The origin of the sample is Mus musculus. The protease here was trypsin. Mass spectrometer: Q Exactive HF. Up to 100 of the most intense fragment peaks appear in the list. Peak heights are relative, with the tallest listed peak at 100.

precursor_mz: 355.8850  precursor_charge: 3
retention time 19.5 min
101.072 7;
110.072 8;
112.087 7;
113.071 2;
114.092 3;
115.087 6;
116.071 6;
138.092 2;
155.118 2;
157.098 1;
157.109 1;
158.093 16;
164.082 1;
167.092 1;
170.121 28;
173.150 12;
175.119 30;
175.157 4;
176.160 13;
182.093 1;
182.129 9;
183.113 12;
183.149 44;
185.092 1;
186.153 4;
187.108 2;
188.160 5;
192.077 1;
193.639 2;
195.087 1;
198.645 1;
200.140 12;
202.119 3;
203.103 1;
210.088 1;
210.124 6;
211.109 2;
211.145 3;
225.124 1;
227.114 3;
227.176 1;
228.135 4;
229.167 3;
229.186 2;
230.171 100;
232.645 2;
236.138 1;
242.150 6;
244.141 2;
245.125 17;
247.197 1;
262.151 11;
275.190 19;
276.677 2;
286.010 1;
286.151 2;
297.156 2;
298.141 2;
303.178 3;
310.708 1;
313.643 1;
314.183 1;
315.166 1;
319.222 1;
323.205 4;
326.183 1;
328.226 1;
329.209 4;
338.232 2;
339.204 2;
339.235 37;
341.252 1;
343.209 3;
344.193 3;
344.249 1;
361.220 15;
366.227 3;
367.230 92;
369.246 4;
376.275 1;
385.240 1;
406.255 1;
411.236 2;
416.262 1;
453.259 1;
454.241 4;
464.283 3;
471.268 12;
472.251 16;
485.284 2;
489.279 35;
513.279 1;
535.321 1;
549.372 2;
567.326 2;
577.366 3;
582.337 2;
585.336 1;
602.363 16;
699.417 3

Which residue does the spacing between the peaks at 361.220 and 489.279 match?
That is a gap of 128.059, so it matches glutamine (Q) (residue mass 128.059).

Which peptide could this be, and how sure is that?
[+229.1629]-HPIQVSR
Match probability: 99%

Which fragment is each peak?
101.072	Imm-Q
110.072	Imm-H
112.087	Imm-R-17
157.109	y1-18
158.093	y1-17
175.119	y1
183.149	PI-28 internal
187.108	VS internal
200.140	QV-28 internal
211.145	PI internal
228.135	QV internal
230.171	cleaved tag
232.645	b2^2+
236.138	y4-18^2+
242.150	IQ internal
244.141	y2-18
245.125	y2-17
262.151	y2
297.156	QVS-18 internal
315.166	QVS internal
339.204	PIQ internal
339.235	a1
343.209	y3-18
344.193	y3-17
361.220	y3
367.230	b1
464.283	b2
471.268	y4-18
472.251	y4-17
489.279	y4
549.372	a3
577.366	b3
585.336	y5-17
602.363	y5
699.417	y6

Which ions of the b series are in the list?
b1, b2 and b3.

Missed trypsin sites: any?
The peptide contains none.